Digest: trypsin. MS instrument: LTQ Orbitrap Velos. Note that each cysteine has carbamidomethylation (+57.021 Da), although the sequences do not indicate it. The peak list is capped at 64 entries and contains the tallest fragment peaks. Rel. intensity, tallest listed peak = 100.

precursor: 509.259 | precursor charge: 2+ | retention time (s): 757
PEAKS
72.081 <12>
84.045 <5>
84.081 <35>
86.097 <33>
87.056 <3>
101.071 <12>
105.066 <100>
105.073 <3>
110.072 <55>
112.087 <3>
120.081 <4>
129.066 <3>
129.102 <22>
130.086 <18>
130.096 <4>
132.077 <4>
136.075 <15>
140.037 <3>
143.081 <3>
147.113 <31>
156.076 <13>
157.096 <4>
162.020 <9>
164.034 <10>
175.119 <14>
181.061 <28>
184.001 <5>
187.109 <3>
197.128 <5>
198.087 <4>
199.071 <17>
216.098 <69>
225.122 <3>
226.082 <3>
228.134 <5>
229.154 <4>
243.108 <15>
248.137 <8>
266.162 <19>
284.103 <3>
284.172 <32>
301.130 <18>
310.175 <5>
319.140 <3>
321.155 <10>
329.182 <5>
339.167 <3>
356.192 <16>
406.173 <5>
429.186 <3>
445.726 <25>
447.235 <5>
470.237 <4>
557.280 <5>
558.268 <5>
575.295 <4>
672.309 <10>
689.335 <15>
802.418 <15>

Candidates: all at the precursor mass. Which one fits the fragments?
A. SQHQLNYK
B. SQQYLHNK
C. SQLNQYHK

(C)
Matched b and y fragment ions: 4 for A, 3 for B and 8 for C.

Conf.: 0.99
Ions assigned:
147.113	y1
284.172	y2
447.235	y3
575.295	y4
689.335	y5
802.418	y6
216.098	b2
329.182	b3
129.102	y1-H2O
130.086	y1-NH3
266.162	y2-H2O
557.280	y4-H2O
558.268	y4-NH3
672.309	y5-NH3
198.087	b2-H2O
199.071	b2-NH3
228.134	LN internal
243.108	NQ internal
301.130	YH internal
356.192	QLN internal
406.173	NQY internal
429.186	QYH internal
84.045	imm Q-NH3
84.081	imm K-NH3
86.097	imm L/I
87.056	imm N
101.071	imm Q
110.072	imm H
136.075	imm Y